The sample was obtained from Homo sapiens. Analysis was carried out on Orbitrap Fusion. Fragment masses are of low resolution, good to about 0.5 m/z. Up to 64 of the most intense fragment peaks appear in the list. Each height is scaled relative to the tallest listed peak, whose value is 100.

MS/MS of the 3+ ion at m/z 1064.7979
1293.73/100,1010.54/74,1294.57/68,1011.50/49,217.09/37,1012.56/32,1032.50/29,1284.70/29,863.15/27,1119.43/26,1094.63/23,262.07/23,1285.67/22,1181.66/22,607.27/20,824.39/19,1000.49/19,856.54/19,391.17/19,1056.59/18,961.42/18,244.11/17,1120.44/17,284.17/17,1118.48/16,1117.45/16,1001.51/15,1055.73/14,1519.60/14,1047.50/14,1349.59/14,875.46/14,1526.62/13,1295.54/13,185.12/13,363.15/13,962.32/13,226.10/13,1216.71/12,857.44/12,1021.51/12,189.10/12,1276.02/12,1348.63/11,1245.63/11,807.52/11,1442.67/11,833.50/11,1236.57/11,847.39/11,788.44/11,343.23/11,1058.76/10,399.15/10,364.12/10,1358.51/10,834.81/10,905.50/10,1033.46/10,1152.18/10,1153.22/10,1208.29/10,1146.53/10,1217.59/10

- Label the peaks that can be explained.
  1293.73: y23++, 217.09: b2, 1032.50: y10, 1284.70: y23-H2O++, 1094.63: y19++, 607.27: b5, 824.39: y8, 856.54: y15++, 961.42: y9, 1519.60: b27++, 363.15: y3, 962.32: y9 M+1, 226.10: y2, 1216.71: y21++, 189.10: a2, 847.39: y15-H2O++, 1058.76: parent-H2O+++, 1358.51: y24++, 1033.46: y10 M+1, 1152.18: y20++, 1146.53: y11

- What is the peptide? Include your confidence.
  {"SEFNEPGEDFTEVHQNWNAHSSASEHAK[Label:13C(6)15N(2)]": 0.99}

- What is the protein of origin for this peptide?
  H/ACA ribonucleoprotein complex non-core subunit NAF1 (NAF1, Q96HR8), residues 339 to 366.

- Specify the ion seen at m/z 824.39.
  Ion: y8. m/z: 824.39. Corresponds to the last 8 residues (SSASEHAK), charge 1+.

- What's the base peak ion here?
  The signal at m/z 1293.73 corresponds to y23++, namely the last 23 residues (PGEDFTEVHQNWNAHSSASEHAK), charge 2+.

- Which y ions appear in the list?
  y2, y3, y8, y9, y10, y11, y15, y19, y20, y21, y23 and y24.